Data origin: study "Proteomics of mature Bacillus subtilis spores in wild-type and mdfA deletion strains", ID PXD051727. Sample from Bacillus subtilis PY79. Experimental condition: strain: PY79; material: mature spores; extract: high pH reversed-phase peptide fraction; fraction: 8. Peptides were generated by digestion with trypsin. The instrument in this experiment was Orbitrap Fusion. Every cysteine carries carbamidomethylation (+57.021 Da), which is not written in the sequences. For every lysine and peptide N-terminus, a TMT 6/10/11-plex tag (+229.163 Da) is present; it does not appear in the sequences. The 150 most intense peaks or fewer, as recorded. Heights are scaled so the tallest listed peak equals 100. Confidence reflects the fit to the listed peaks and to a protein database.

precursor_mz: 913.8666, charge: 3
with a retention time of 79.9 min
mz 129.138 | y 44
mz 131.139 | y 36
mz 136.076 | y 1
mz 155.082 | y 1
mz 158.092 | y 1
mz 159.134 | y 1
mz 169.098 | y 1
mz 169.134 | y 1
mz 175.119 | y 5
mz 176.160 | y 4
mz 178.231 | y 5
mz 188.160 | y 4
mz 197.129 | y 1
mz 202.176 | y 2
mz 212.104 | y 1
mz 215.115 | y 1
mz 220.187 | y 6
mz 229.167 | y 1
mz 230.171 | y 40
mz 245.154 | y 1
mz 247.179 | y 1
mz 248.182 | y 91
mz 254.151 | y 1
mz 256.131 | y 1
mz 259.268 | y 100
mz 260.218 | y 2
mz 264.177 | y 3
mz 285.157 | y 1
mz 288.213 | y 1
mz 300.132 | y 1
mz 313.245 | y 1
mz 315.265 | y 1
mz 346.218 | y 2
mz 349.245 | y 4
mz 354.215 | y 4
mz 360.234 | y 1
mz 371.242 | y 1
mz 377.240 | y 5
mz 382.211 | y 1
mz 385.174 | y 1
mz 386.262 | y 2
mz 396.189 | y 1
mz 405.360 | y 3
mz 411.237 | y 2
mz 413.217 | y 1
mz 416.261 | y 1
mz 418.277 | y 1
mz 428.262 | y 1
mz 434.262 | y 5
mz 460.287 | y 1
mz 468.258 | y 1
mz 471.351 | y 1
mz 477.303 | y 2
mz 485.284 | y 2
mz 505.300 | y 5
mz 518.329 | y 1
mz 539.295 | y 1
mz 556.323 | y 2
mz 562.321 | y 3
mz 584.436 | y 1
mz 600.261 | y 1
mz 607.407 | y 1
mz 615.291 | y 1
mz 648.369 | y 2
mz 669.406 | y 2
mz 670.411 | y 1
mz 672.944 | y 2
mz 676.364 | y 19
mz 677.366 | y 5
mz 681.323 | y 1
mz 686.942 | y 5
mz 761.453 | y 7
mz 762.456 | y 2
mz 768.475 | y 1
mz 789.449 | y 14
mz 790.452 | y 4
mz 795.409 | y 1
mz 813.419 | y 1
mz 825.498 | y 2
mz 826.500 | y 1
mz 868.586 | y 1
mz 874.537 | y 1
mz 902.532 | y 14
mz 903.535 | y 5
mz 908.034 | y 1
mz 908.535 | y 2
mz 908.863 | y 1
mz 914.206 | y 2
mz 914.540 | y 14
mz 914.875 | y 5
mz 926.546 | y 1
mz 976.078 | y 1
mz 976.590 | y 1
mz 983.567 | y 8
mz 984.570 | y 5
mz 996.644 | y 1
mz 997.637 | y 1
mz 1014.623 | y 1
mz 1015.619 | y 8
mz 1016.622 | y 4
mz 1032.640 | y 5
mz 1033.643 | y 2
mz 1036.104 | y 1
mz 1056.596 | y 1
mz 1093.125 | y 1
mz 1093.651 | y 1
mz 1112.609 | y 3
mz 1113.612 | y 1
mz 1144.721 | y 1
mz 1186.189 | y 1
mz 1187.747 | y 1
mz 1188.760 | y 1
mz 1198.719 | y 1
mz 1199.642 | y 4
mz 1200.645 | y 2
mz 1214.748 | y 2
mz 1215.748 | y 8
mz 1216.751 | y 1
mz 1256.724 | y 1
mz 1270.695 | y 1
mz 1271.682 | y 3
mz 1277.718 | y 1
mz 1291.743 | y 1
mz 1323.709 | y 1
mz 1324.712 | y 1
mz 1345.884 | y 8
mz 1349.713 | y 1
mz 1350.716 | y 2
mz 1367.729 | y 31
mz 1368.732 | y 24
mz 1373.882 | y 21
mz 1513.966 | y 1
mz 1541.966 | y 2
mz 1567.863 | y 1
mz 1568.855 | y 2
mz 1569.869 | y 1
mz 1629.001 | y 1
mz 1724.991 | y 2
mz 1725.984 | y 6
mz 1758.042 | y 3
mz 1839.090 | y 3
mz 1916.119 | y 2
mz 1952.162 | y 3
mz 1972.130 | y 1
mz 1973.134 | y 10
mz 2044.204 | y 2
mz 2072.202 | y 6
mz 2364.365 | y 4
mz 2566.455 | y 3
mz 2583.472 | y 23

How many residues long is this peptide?
The peptide is 24 residues long.

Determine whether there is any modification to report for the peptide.
No, none.

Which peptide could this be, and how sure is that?
FGAGNILLKPASEGTGVIAGGPVR (99%)

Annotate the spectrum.
y1 175.12; y3 371.24; y4 428.26; y5 485.28; y6 556.32; y7 669.41; y8 768.48; y9 825.50; y10 926.55; y11 983.57; y12 1112.61; y13 1199.64; y15 1367.73; y16 1724.99; y18(2+) 976.08; b1 377.24; b2 434.26; b3 505.30; b4 562.32; b5 676.36; b6 789.45; b7 902.53; b8 1015.62; b9(2+) 686.94; b16 1972.13; b17(2+) 1036.10; y1-NH3 158.09; y3-NH3 354.22; y4-NH3 411.24; y5-NH3 468.26; y6-NH3 539.30; y10-H2O 908.54; y15-H2O 1349.71; y15-NH3 1350.72; a1 349.25; a3 477.30; a5 648.37; a6 761.45; a7 874.54; internal GGP 212.10; internal GPV 254.15; internal PAS 256.13; internal GNI 285.16; internal GAGN 300.13; internal PASE 385.17; internal LLK 584.44; whole tag 230.17; reporter 129.14; reporter 131.14; y7 13C 670.41; b5 13C 677.37; a6 13C 762.46; b6 13C 790.45; y9 13C 826.50; b7 13C 903.54; y11 13C 984.57; b8 13C 1016.62; y12 13C 1113.61; y13 13C 1200.65; y15 13C 1368.73

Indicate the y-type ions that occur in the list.
y1, y3, y4, y5, y6, y7, y8, y9, y10, y11, y12, y13, y15, y16 and y18.